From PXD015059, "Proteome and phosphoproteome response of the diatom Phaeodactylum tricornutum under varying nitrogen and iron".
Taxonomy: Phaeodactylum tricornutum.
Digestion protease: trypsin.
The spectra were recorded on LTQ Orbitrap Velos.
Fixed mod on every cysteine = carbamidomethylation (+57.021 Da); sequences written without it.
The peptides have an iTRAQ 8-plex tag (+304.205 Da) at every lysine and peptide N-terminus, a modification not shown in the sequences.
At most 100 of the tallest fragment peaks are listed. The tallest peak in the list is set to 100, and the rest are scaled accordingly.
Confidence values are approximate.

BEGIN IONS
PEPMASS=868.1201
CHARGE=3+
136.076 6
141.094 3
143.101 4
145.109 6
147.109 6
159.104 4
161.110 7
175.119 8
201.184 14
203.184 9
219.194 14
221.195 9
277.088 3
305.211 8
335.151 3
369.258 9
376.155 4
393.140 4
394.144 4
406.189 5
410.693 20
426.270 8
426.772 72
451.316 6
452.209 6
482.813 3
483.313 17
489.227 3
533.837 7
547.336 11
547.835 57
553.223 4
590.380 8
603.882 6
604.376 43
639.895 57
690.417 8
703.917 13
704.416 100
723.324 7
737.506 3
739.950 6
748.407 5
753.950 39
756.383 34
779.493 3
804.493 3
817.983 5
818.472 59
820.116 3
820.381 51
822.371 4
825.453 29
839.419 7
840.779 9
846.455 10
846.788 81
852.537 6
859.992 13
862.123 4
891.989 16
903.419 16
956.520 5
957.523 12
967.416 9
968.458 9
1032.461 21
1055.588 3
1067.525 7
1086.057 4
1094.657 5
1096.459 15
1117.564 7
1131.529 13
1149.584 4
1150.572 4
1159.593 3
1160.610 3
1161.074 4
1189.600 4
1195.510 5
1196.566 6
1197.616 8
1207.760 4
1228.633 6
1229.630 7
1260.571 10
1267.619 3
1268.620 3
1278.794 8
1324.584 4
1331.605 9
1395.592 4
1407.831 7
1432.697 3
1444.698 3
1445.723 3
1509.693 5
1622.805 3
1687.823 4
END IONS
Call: KDIELAEVEM(ox)PGLM(ox)ACR - near certain
PTMs: oxidation on M10 and oxidation on M14
Calculated monoisotopic mass: 2601.3426 Da
Taxon: Phaeodactylum tricornutum
Order taken from the database: G12-L13
Fragment assignments:
175.119  y1
305.211  whole tag
335.151  y2
369.258  b1(2+)
376.155  int(VEM(ox))
406.189  y3
410.693  y7(2+)
426.772  b2(2+)
483.313  b3(2+)
547.835  b4(2+)
553.223  y4
604.376  b5(2+)
639.895  b6(2+)
704.416  b7(2+)
723.324  y6
737.506  b1
753.950  b8(2+)
756.383  y7-CH4SO
818.472  b9(2+)
820.381  y7
846.788  prec-CH4SO(3+)
852.537  b2
862.123  prec-H2O(3+)
891.989  b10(2+)
903.419  y8-CH4SO
967.416  y8
1032.461  y9-CH4SO
1094.657  b4
1096.459  y9
1131.529  y10-CH4SO
1195.510  y10
1207.760  b5
1260.571  y11-CH4SO
1278.794  b6
1324.584  y11
1331.605  y12-CH4SO
1395.592  y12
1407.831  b7